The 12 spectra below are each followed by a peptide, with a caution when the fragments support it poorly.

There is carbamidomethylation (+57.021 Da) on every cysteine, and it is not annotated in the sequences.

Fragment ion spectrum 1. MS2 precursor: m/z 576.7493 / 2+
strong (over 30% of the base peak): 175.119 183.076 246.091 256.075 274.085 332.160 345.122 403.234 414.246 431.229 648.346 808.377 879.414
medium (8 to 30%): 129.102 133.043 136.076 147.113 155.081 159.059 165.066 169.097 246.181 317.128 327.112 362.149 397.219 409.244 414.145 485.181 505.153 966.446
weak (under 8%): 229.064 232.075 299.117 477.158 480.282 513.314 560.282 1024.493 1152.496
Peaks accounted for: 175.119 y1, 414.246 y4, 648.346 y6, 808.377 y7, 879.414 y8, 966.446 y9, 274.085 b2, 345.122 b3, 505.153 b4, 397.219 y4-NH3, 560.282 y5-NH3, 256.075 b2-H2O, 327.112 b3-H2O, 159.059 a1, 246.091 a2, 317.128 a3, 477.158 a4, 1152.496 prec, 169.097 internal PA, 232.075 internal AC, 332.160 internal AYP, 133.043 C(cam) immonium, 136.076 Y immonium
Peptide: [+26.0157]-CSACAYPAAR, 90%
Matched intensity: 74% | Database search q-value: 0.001

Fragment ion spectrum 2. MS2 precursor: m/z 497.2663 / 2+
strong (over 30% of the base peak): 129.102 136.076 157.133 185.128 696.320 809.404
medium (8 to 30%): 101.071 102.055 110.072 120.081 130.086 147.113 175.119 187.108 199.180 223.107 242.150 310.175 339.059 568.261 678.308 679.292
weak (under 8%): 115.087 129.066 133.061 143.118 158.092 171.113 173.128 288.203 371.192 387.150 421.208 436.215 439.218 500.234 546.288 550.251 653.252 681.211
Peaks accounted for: 147.113 y1, 310.175 y2, 439.218 y3, 568.261 y4, 696.320 y5, 809.404 y6, 185.128 b2, 129.102 y1-H2O, 130.086 y1-NH3, 421.208 y3-H2O, 550.251 y4-H2O, 678.308 y5-H2O, 679.292 y5-NH3, 157.133 a2, 242.150 internal IQ, 371.192 internal IQQ[+0.9840], 387.150 internal QQ[+0.9840]E, 500.234 internal IQQ[+0.9840]E, 101.071 Q immonium, 102.055 E immonium, 136.076 Y immonium
Peptide: ALIQQ[+0.9840]EYK, 98%
Molecular formula: C45H72N10O15 | Matched intensity: 74% | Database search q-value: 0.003

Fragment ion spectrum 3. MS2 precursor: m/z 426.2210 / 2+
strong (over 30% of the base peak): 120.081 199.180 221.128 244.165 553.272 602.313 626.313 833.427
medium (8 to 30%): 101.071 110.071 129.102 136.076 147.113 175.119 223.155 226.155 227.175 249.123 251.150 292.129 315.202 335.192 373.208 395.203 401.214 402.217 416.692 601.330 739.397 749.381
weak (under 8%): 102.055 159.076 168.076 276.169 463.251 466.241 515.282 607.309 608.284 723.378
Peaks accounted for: 147.113 y1, 244.165 y2, 315.202 y3, 515.282 y5, 602.313 y6, 749.381 y7, 249.123 b2, 129.102 y1-H2O, 226.155 y2-H2O, 221.128 a2, 102.055 E immonium, 120.081 F immonium
Peptide: TFSAEAPK as its M+1 isotope, 99%
Molecular formula: C38H59N9O13 | Matched intensity: 38% | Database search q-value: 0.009

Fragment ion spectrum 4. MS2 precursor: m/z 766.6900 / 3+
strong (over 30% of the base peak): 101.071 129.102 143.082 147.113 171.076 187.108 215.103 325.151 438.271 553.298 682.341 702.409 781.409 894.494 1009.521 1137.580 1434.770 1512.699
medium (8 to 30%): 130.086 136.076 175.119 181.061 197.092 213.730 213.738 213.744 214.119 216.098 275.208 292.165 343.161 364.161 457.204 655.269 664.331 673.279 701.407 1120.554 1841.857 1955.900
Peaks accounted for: 147.113 y1, 275.208 y2, 438.271 y3, 553.298 y4, 682.341 y5, 781.409 y6, 894.494 y7, 1009.521 y8, 1137.580 y9, 1512.699 y12, 1841.857 y15, 1955.900 y16, 215.103 b2, 343.161 b3, 457.204 b4, 673.279 b6, 129.102 y1-H2O, 130.086 y1-NH3, 664.331 y5-H2O, 1120.554 y9-NH3, 197.092 b2-H2O, 325.151 b3-H2O, 655.269 b6-H2O, 187.108 a2, 216.098 internal SQ, 292.165 internal YK, 101.071 Q immonium, 136.076 Y immonium
Peptide: [+26.0157]-TSQNSELNNM[+15.9949]QDLVEDYKK, 90%
Matched intensity: 77% | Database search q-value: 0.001 | Protein match: Keratin, type II cytoskeletal 2 epidermal (KRT2, P35908)

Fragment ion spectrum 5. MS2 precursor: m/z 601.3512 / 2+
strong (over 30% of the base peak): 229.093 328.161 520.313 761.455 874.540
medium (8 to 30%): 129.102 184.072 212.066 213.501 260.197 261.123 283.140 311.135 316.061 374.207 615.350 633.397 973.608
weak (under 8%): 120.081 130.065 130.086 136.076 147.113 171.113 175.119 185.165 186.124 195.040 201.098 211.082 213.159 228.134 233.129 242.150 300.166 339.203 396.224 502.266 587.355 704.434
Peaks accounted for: 147.113 y1, 260.197 y2, 520.313 y4, 633.397 y5, 704.434 y6, 761.455 y7, 874.540 y8, 973.608 y9, 229.093 b2, 328.161 b3, 129.102 y1-H2O, 130.086 y1-NH3, 211.082 b2-H2O, 212.066 b2-NH3, 311.135 b3-NH3, 201.098 a2, 300.166 a3, 171.113 internal IG, 185.165 internal VI-CO, 213.159 internal VI, 233.129 internal PY-CO, 242.150 internal IGA, 261.123 internal PY, 339.203 internal GALP, 374.207 internal LPY, 136.076 Y immonium
Peptide: NNVIGALPYLK, 99%
Molecular formula: C56H92N14O15 | Matched intensity: 83% | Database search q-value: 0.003

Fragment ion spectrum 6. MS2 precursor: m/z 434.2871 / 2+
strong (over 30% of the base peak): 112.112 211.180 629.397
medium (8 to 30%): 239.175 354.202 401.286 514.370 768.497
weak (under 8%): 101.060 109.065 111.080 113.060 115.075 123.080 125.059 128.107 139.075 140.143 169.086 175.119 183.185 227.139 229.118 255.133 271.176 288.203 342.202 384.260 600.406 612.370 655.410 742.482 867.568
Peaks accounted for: 175.119 y1, 288.203 y2, 401.286 y3, 514.370 y4, 629.397 y5, 742.482 y6, 239.175 b2, 354.202 b3, 271.176 y2-NH3, 384.260 y3-NH3, 612.370 y5-NH3, 211.180 a2, 867.568 prec, 229.118 internal LD, 342.202 internal LDI
Peptide: [+26.0157]-VLDIILR, 20% / [+26.0157]-VLDLIIR, 20% / [+26.0157]-VIDILLR, 20% / [+26.0157]-VLDLLLR, 20%

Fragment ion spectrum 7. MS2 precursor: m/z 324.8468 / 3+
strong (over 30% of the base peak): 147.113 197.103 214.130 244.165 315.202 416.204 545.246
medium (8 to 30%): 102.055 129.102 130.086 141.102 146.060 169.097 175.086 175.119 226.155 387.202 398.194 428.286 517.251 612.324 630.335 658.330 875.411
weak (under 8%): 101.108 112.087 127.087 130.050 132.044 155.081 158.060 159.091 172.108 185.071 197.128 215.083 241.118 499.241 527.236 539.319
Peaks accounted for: 147.113 y1, 244.165 y2, 315.202 y3, 428.286 y4, 214.130 b2, 416.204 b3, 545.246 b4, 658.330 b5, 129.102 y1-H2O, 130.086 y1-NH3, 226.155 y2-H2O, 539.319 y5-H2O, 197.103 b2-NH3, 398.194 b3-H2O, 527.236 b4-H2O, 517.251 a4, 630.335 a5, 141.102 internal AP-CO, 169.097 internal AP, 101.108 K immonium, 102.055 E immonium, 112.087 R-NH3 immonium, 159.091 W immonium
Peptide: GRW[+15.9949]ELAPK, 90%
Molecular formula: C44H69N13O12 | Matched intensity: 80% | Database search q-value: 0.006

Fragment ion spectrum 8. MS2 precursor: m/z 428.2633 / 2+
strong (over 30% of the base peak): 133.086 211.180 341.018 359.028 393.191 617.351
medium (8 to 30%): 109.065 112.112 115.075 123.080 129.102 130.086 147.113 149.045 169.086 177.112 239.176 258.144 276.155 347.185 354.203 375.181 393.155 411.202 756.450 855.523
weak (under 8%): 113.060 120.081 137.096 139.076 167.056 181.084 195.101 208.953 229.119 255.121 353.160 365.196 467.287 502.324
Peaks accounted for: 147.113 y1, 276.155 y2, 502.324 y4, 617.351 y5, 239.176 b2, 354.203 b3, 467.287 b4, 129.102 y1-H2O, 130.086 y1-NH3, 258.144 y2-H2O, 211.180 a2, 855.523 prec
Peptide: [+26.0157]-VLDLLEK, 25% / [+26.0157]-VLDLIEK, 25%

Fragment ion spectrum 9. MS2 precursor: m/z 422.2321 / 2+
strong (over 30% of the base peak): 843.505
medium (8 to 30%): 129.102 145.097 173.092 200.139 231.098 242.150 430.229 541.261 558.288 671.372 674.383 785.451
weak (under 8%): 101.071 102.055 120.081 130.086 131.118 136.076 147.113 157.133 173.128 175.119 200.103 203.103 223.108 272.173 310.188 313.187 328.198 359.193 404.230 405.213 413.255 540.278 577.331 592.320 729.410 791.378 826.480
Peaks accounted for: 231.098 y2, 359.193 y3, 430.229 y4, 558.288 y5, 671.372 y6, 173.092 b2, 540.278 y5-H2O, 541.261 y5-NH3, 145.097 a2, 313.187 internal AIQ, 328.198 internal QAK, 101.071 Q immonium
Peptide: TAIQAKPD, 99%
Molecular formula: C36H62N10O13 | Matched intensity: 37% | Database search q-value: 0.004

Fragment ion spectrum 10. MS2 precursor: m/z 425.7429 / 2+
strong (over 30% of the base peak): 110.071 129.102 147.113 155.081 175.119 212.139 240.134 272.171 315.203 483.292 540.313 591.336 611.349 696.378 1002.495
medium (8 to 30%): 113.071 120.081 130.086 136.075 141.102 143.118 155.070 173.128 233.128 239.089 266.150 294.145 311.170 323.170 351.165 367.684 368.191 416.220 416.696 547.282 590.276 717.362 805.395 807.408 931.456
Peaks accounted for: 147.113 y1, 315.203 y3, 483.292 y5, 540.313 y6, 611.349 y7, 240.134 b2, 311.170 b3, 368.191 b4, 129.102 y1-H2O, 130.086 y1-NH3, 294.145 b3-NH3, 351.165 b4-NH3, 212.139 a2, 266.150 internal PAP, 323.170 internal GPAP
Peptide: [+26.0157]-VNAGPAPAK, 90%
Matched intensity: 47% | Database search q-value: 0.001

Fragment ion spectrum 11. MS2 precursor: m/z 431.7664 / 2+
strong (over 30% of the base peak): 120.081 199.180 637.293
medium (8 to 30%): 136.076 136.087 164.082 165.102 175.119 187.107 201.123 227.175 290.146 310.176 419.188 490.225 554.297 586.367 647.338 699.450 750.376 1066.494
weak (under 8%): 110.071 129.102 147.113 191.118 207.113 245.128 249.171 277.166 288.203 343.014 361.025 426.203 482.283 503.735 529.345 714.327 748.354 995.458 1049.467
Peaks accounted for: 175.119 y1, 586.367 y5, 699.450 y6, 164.082 b1, 277.166 b2, 136.087 a1, 249.171 a2, 110.071 H immonium
Peptide: [+26.0157]-HIQLAVR, 85%
Matched intensity: 18% | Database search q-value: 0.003

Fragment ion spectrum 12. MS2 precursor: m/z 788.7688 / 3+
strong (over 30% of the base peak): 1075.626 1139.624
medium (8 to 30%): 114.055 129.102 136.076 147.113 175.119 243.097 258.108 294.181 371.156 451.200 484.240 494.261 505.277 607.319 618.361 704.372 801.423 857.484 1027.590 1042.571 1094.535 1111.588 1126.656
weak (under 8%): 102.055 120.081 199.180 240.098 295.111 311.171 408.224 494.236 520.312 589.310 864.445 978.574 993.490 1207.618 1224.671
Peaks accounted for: 175.119 y1, 1042.571 y9, 1139.624 y10, 494.236 b5, 607.319 b6, 704.372 b7, 801.423 b8, 1111.588 b11, 1224.671 b12, 978.574 y9-CH4SO, 1075.626 y10-CH4SO, 589.310 b6-H2O, 102.055 a1, 294.181 internal PPV, 311.171 internal PVN, 408.224 internal PPVN, 505.277 internal PPPVN, 618.361 internal PPPVNI
Peptide: EHGGILPPPVNIPPM[+15.9949]LTVNPVR as its M+1 isotope, 85%
Molecular formula: C107H175N29O29S | Matched intensity: 58% | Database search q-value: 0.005

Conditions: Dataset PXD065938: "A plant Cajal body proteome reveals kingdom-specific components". Derived from Nicotiana benthamiana. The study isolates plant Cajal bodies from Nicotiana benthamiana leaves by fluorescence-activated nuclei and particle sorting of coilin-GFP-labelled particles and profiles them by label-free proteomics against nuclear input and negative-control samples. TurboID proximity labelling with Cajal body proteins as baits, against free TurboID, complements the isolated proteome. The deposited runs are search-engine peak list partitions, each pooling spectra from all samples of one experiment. Enzyme: trypsin. Charge deconvolution was applied to those fragments whose charge was readable.